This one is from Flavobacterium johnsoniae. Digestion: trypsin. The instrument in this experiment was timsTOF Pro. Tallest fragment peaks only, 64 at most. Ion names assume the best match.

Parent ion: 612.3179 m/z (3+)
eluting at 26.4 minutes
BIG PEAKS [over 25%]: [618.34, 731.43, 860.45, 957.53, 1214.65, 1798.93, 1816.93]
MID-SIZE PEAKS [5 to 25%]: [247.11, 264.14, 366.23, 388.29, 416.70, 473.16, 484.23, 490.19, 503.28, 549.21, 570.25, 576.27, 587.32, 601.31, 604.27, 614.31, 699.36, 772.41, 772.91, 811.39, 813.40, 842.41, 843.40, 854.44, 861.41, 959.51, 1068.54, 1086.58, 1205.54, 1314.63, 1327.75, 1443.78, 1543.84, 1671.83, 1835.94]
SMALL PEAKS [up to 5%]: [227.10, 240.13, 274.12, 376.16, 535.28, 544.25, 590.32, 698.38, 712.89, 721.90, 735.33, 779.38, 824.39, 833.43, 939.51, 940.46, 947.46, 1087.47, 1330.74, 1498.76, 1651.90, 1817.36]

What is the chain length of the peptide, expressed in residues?
Residue count: 15.

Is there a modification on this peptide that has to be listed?
No, none to report.

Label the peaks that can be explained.
* 388.29 = y3
* 618.34 = y5
* 731.43 = y6
* 957.53 = y8
* 1086.58 = y9
* 1214.65 = y10
* 1327.75 = y11
* 721.90 = y12²⁺
* 1543.84 = y13
* 772.41 = y13²⁺
* 601.31 = y5-NH3
* 939.51 = y8-H2O
* 1068.54 = y9-H2O
* 535.28 = y9-NH3²⁺
* 712.89 = y12-H2O²⁺
* 274.12 = b2-H2O
* 376.16 = b3-NH3
* 490.19 = b4-H2O
* 604.27 = b5-NH3
* 861.41 = b7-NH3
* 1087.47 = b9-NH3
* 544.25 = b9-NH3²⁺
* 1314.63 = b11-H2O
* 779.38 = b13-H2O²⁺
* 1671.83 = b14-NH3
* 264.14 = a2
* 227.10 = int EP

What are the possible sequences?
1. QYTDIKEPELDDKIK: confident

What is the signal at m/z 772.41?
The peak at m/z 772.41 is assigned to y13²⁺, which represents the last 13 residues (TDIKEPELDDKIK), charge 2+.

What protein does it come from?
Polyphosphate:nucleotide phosphotransferase, PPK2 family (SAMN05444388_102612, A0A1M5JMJ7), residues 265 to 279.

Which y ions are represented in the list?
y3, y5, y6, y8, y9, y10, y11, y12 and y13.

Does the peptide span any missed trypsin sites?
Uncut after K6 and K13; total 2.